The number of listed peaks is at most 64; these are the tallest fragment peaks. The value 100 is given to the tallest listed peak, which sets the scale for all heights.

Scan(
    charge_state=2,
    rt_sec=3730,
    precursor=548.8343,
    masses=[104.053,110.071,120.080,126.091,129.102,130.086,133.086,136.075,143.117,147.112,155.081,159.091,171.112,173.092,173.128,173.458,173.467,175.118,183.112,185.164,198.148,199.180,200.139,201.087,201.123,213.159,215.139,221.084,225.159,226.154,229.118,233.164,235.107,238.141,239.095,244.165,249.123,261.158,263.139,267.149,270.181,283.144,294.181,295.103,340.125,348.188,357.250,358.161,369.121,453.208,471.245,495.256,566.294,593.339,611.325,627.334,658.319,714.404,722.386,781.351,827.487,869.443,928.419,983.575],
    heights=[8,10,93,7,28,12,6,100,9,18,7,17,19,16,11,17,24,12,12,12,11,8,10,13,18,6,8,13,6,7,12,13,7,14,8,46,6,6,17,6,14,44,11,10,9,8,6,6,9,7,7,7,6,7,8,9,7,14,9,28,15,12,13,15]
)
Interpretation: IGVIEN[Deamidated]LIPK [high]
Mods: deamidation on N6
Chemical formula: C51H89N11O15
Calculated mass: 1095.6540 Da
Intensity explained: 22%
Cleavages seen: 8 of 9
Residues whose order the peaks leave open: E5-N6
Ions assigned: 147.11 [y_1] | 244.17 [y_2] | 357.25 [y_3] | 714.40 [y_6] | 827.49 [y_7] | 983.58 [y_9] | 171.11 [b_2] | 270.18 [b_3] | 627.33 [b_6] | 129.10 [y_1-H2O] | 130.09 [y_1-NH3] | 226.15 [y_2-H2O] | 143.12 [a_2]

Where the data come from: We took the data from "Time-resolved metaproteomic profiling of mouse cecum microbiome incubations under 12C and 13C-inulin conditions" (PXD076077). For digestion, trypsin was used. Tandem mass spectra were obtained on Orbitrap Fusion by means of HCD fragmentation.